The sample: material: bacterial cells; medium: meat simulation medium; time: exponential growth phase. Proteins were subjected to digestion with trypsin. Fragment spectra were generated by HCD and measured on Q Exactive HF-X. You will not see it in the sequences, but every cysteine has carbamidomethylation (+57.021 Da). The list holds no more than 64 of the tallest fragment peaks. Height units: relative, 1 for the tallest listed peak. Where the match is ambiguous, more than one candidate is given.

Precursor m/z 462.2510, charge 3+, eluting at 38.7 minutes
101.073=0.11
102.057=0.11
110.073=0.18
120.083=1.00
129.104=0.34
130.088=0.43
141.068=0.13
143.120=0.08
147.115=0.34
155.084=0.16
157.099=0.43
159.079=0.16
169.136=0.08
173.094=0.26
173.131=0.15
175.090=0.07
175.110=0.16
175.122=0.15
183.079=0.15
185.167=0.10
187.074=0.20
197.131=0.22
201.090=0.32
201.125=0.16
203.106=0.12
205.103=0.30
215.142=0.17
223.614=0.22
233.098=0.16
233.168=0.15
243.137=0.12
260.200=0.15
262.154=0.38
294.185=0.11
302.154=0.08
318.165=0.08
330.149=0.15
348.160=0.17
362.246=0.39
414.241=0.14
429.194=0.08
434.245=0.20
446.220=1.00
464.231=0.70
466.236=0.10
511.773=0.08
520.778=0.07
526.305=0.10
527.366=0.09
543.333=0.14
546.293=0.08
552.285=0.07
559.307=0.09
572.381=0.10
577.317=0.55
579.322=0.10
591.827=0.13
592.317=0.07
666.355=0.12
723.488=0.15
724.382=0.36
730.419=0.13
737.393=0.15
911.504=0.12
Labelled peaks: immonium Q 101.073; immonium E 102.057; immonium H 110.073; y1-H2O 129.104; y1-NH3 130.088; y1 147.115; a2 175.110; b2 203.106; y8++ 434.245; y10++ 526.305; y5 546.293; y11++ 591.827; y7 730.419
Hits: {"TTMALHAIAEAQK": "90%"}
Calculated monoisotopic mass: 1383.7180 Da
Precursor error: +9.5 ppm
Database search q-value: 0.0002
Neutral mass: 1383.731 Da
Probably co-isolated: ADASLGDFK, charge 2, m/z 462.23; its peaks: b2 187.074; y2 294.185; y4 466.236; y5 579.322; y6 666.355; y7 737.393